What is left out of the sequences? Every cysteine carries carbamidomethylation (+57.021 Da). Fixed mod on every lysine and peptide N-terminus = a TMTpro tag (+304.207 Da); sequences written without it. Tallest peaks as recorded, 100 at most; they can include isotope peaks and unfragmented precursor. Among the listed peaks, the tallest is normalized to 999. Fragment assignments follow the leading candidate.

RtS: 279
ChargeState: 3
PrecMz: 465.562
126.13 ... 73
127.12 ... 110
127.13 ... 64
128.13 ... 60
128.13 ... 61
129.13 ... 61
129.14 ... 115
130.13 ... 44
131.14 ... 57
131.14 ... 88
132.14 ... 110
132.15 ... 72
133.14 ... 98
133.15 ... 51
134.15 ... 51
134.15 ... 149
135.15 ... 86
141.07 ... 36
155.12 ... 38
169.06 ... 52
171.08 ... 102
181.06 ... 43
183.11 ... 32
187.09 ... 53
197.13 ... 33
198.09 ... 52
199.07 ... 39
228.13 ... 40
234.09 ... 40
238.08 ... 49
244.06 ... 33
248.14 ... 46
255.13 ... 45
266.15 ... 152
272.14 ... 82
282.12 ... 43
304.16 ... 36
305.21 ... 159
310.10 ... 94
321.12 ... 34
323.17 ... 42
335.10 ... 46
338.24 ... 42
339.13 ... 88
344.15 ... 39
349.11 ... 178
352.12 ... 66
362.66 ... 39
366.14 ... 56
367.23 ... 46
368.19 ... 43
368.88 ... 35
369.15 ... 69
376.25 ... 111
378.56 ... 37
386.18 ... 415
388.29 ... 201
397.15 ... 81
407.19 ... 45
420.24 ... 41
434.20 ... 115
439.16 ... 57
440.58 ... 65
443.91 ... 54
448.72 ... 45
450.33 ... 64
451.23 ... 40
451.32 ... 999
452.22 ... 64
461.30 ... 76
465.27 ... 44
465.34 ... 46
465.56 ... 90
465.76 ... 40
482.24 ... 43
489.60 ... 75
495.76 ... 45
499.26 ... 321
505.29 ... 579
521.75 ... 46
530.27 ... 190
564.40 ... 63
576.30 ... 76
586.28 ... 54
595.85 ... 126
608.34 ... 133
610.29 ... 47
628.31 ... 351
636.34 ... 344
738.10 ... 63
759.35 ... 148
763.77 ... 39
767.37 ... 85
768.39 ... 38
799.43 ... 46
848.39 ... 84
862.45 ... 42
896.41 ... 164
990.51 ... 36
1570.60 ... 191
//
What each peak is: 272.14 -> y2 +D[-18.0106]R, 386.18 -> y3 +N, 499.26 -> y4 +L, 628.31 -> y5 +E, 759.35 -> y6 +M, 376.25 -> b1 +A, 505.29 -> b2 +E, 636.34 -> b3 +M, 767.37 -> b4 +M, 896.41 -> b5 +E, 369.15 -> y3-17, 482.24 -> y4-17, 610.29 -> y5-18, 608.34 -> a3, 465.56 -> parent(3+), 305.21 -> tag ion, 126.13 -> reporter ion, 127.12 -> reporter ion, 127.13 -> reporter ion, 128.13 -> reporter ion, 128.13 -> reporter ion, 129.13 -> reporter ion, 129.14 -> reporter ion, 130.13 -> reporter ion, 131.14 -> reporter ion, 131.14 -> reporter ion, 132.14 -> reporter ion, 132.15 -> reporter ion, 133.14 -> reporter ion, 133.15 -> reporter ion, 134.15 -> reporter ion, 134.15 -> reporter ion, 135.15 -> reporter ion
ID: AEMMELND[-18.0106]R (90%)
Modifications: dehydration on D8
Elemental formula: C51[13C]7H96N14[15N]2O19S2
Theoretical neutral mass: 1393.6655 Da
Explained intensity: 47%
Backbone bonds with an ion: 7 of 8
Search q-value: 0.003
Source protein: Glial fibrillary acidic protein (GFAP, P14136)
Residues: 71-79
Protein's organism: Homo sapiens

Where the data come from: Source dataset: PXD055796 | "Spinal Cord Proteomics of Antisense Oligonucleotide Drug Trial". organism=Homo sapiens. The sample: run type: fraction series; material: spinal cord tissue; extract: high-pH reversed-phase peptide fraction; fraction: 60. Digestion protease: trypsin. Peptides were fragmented with HCD and the spectra were recorded on Orbitrap Astral.